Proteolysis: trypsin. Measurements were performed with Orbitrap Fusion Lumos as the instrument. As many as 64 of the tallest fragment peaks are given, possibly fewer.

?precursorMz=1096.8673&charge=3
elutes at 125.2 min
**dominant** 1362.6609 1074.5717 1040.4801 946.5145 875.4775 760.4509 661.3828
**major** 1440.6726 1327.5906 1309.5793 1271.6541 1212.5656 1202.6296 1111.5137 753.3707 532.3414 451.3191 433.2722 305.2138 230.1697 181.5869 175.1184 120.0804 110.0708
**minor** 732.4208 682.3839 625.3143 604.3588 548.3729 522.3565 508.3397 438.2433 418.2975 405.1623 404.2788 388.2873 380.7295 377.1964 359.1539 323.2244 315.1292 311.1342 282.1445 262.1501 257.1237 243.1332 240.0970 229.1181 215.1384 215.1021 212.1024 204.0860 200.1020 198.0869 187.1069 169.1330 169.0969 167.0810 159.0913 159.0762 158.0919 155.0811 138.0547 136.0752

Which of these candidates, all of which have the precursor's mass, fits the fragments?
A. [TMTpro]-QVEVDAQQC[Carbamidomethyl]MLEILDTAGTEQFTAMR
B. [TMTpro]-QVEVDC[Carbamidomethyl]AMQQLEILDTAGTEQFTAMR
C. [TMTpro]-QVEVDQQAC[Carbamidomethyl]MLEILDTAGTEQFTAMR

A

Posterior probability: 99%
Explained peaks:
175.1184	y(1)
377.1964	y(3)
625.3143	y(5)
753.3707	y(6)
1040.4801	y(9)
1111.5137	y(10)
1212.5656	y(11)
1327.5906	y(12)
1440.6726	y(13)
433.2722	b(1)
532.3414	b(2)
661.3828	b(3)
760.4509	b(4)
875.4775	b(5)
946.5145	b(6)
1074.5717	b(7)
1202.6296	b(8)
1362.6609	b(9)
158.0919	y(1)-NH3
1309.5793	y(12)-H2O
159.0762	internal-GT
187.1069	internal-VD-CO
200.1020	internal-AQ
215.1021	internal-VD
215.1384	internal-LE-CO
229.1181	internal-VE
243.1332	internal-LE
257.1237	internal-QQ
315.1292	internal-DAQ
359.1539	internal-TEQ
405.1623	internal-C[Carbamidomethyl]ML
120.0804	imm F
305.2138	intact tag